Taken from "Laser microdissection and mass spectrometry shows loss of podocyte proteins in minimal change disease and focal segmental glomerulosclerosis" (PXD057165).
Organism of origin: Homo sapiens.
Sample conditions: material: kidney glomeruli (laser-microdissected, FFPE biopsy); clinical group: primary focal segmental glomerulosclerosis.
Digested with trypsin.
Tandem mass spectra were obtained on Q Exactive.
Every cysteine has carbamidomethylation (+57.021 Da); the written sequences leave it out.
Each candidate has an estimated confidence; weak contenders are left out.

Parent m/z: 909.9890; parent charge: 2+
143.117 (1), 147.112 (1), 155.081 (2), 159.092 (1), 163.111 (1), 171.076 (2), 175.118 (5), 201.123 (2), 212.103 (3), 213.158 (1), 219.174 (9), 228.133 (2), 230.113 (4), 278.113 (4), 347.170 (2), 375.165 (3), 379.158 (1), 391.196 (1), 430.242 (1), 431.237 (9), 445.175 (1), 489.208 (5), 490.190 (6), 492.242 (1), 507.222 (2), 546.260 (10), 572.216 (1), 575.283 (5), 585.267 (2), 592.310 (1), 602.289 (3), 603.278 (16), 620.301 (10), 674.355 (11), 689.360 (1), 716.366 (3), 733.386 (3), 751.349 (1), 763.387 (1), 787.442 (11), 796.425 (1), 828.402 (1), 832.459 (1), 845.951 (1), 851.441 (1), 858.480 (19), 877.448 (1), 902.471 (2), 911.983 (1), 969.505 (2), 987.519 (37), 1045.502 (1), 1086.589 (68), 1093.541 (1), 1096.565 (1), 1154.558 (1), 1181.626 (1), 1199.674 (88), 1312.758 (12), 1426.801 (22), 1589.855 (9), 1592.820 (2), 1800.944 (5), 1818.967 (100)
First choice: unknown